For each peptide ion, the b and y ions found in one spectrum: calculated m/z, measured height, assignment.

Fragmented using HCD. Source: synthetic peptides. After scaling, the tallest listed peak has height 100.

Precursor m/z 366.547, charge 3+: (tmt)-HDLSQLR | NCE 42
175.119 / 77 <y1>, 184.118 / 97 <b1++>, 241.632 / 31 <b2++>, 288.203 / 23 <y2>, 367.229 / 100 <b1>, 416.262 / 16 <y3>, 482.256 / 97 <b2>, 503.294 / 48 <y4>, 595.340 / 2 <b3>, 616.378 / 5 <y5>,
731.405 / 1 <y6>

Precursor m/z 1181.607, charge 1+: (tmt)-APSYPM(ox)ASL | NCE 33
219.134 / 1 <y2>, 290.171 / 2 <y3>, 301.207 / 76 <b1>, 398.260 / 8 <b2>, 437.206 / 2 <y4>, 485.292 / 40 <b3>, 534.259 / 44 <y5>, 648.355 / 100 <b4>, 697.323 / 6 <y6>, 745.408 / 4 <b5>,
881.407 / 13 <y8>, 892.444 / 3 <b6>, 963.481 / 3 <b7>, 1050.513 / 2 <b8>

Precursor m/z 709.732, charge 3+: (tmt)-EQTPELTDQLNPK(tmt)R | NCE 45
175.119 / 58 <y1>, 315.218 / 12 <y3++>, 359.213 / 90 <b1>, 372.240 / 4 <y4++>, 428.782 / 4 <y5++>, 487.271 / 98 <b2>, 492.811 / 31 <y6++>, 532.377 / 2 <y2>, 550.325 / 3 <y7++>, 588.319 / 100 <b3>,
600.849 / 3 <y8++>, 629.430 / 26 <y3>, 657.391 / 5 <y9++>, 685.372 / 3 <b4>, 721.912 / 2 <y10++>, 743.473 / 14 <y4>, 770.438 / 15 <y11++>, 814.414 / 78 <b5>, 820.962 / 1 <y12++>, 856.557 / 8 <y5>,
927.498 / 18 <b6>, 977.038 / 2 <b13++>, 984.615 / 27 <y6>, 1028.546 / 4 <b7>, 1099.642 / 9 <y7>, 1143.573 / 18 <b8>, 1200.690 / 12 <y8>, 1271.632 / 5 <b9>, 1313.774 / 6 <y9>, 1442.816 / 4 <y10>,
1539.869 / 14 <y11>, 1595.811 / 2 <b12>, 1640.917 / 1 <y12>

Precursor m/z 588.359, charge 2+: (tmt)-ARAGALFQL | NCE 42
132.102 / 39 <y1>, 260.160 / 15 <y2>, 293.187 / 15 <b4++>, 301.207 / 15 <b1>, 328.706 / 71 <b5++>, 385.248 / 100 <b6++>, 407.229 / 3 <y3>, 457.308 / 15 <b2>, 458.782 / 62 <b7++>, 522.811 / 39 <b8++>,
585.367 / 13 <b4>, 656.404 / 52 <b5>, 769.488 / 67 <b6>, 916.557 / 26 <b7>, 1044.615 / 3 <b8>

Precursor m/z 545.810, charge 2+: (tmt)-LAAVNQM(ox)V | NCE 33
118.086 / 2 <y1>, 265.122 / 40 <y2>, 343.254 / 11 <b1>, 393.180 / 3 <y3>, 414.291 / 15 <b2>, 485.328 / 96 <b3>, 507.223 / 2 <y4>, 584.397 / 100 <b4>, 698.440 / 64 <b5>, 826.498 / 41 <b6>,
973.534 / 2 <b7>

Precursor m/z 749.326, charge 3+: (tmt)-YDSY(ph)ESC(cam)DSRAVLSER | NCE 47
175.119 / 100 <y1>, 304.162 / 9 <y2>, 391.194 / 22 <y3>, 393.234 / 17 <b1>, 459.262 / 54 <y8++>, 504.278 / 31 <y4>, 508.260 / 55 <b2>, 516.775 / 4 <y9++>, 595.292 / 33 <b3>, 603.346 / 19 <y5>,
640.307 / 7 <y11++>, 674.383 / 35 <y6>, 786.797 / 3 <b10++>, 838.322 / 8 <b4>, 967.365 / 7 <b5>, 1054.397 / 3 <b6>, 1329.454 / 3 <b8>

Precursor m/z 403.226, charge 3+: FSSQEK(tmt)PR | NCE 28
175.119 / 2 <y1>, 235.108 / 6 <b2>, 272.172 / 4 <y2>, 315.218 / 5 <y3++>, 379.740 / 7 <y4++>, 443.769 / 8 <y5++>, 487.285 / 74 <y6++>, 530.801 / 100 <y7++>